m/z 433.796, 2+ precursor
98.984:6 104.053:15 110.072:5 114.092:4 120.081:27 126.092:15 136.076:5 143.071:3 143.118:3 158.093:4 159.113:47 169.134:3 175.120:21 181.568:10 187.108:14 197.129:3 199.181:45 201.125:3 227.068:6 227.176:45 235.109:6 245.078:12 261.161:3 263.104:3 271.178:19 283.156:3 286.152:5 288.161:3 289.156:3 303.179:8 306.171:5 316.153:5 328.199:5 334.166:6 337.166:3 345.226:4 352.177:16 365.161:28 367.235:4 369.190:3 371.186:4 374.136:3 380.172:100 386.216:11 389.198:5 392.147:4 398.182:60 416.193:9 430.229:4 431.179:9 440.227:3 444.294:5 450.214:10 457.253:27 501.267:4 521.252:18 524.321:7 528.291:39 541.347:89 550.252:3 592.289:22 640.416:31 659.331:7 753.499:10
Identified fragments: 126.092 imm(K(ac)-NH3); 143.118 imm(K(ac)); 158.093 y1-NH3; 175.120 y1; 199.181 a2; 227.176 b2; 271.178 y4++; 328.199 y2-NH3; 345.226 y2; 367.235 int(PVK[+42.0106]); 444.294 y3; 524.321 y4-NH3; 541.347 y4; 640.416 y5; 753.499 y6
Shortlist: {"ILVPVK[+42.0106]R": "very high"}
PTMs: acetylation on K6
Monoisotopic mass: 865.5749 Da
Bonds covered: 6 of 6

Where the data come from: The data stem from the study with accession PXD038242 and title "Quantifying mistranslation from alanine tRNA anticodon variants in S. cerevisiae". The analysed material came from Saccharomyces cerevisiae. Experimental condition: material: cells; medium: medium lacking leucine and uracil. Digestion was done with trypsin. The instrument was Orbitrap Eclipse, and the fragmentation method was HCD.